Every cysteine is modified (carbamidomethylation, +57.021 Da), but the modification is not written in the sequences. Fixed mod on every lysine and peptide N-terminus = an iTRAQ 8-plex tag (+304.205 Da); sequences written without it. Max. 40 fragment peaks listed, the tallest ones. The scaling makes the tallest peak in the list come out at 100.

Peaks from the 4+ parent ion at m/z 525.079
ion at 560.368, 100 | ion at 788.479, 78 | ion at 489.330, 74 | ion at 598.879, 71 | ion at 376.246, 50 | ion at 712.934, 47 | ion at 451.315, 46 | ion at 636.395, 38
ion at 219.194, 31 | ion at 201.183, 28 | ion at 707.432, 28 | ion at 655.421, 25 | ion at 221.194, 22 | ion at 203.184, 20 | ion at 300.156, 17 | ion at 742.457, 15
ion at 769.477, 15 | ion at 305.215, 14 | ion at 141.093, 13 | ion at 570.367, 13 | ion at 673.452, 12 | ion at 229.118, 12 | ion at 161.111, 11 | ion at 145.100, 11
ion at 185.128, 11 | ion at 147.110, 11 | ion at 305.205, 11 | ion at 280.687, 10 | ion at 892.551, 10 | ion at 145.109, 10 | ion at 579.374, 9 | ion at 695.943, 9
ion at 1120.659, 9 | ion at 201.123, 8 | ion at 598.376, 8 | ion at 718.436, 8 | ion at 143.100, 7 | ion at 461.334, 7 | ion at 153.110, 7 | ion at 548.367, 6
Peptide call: AIALDLGKAGQK
Match confidence: 99%
Elemental formula: C73[13C]21H165N24[15N]3O25
Order taken from the database: none
Ions assigned:
* 451.315 = y1
* 579.374 = y2
* 636.395 = y3
* 707.432 = y4
* 570.367 = y5++
* 598.879 = y6++
* 655.421 = y7++
* 712.934 = y8++
* 769.477 = y9++
* 376.246 = b1
* 489.330 = b2
* 560.368 = b3
* 673.452 = b4
* 788.479 = b5
* 695.943 = b8++
* 461.334 = a2
* 185.128 = internal IA
* 201.123 = internal LD-CO
* 229.118 = internal LD
* 300.156 = internal ALD
* 718.436 = internal DLGK
* 305.215 = intact tag

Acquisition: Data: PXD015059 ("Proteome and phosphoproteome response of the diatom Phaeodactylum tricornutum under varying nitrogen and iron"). The sample was prepared from Phaeodactylum tricornutum. The diatom Phaeodactylum tricornutum was grown under varying iron levels over a diel cycle, or under short-term nitrogen changes with different nitrogen sources. The proteome and phosphoproteome were profiled with iTRAQ labelling to find phosphorylation changes tied to nutrient status. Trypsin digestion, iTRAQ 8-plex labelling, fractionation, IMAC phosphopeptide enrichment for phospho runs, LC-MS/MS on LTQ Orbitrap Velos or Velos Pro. Recorded for this sample: material: cells; fraction: fraction 4. MS instrument: LTQ Orbitrap Velos.